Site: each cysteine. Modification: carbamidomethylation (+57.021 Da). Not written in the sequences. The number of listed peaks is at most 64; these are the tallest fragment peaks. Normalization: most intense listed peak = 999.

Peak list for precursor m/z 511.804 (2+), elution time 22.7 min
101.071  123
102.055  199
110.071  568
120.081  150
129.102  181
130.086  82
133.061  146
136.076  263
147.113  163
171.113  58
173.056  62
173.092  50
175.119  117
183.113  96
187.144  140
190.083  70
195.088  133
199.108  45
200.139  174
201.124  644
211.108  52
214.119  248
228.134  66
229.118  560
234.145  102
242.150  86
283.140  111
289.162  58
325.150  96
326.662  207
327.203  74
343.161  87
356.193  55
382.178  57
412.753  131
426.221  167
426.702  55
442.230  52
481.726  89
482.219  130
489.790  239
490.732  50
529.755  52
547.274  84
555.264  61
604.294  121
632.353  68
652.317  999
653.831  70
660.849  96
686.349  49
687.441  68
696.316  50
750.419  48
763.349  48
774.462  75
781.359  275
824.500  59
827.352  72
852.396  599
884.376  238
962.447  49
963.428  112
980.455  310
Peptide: [+26.0157]-TAHQLVLSK
Confidence: 30%
Could also be: other (70%)
Peaks accounted for:
ion	m/z
imm. H	110.07
y1-H2O	129.10
y1	147.11
y7++	412.75
imm. Q	101.07
y2	234.15
y1-NH3	130.09
y6	687.44
y7	824.50
a2	171.11
b5++	289.16
b2	199.11

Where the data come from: Cleaved with trypsin. Recorded with HCD fragmentation (instrument: Orbitrap Exploris 480).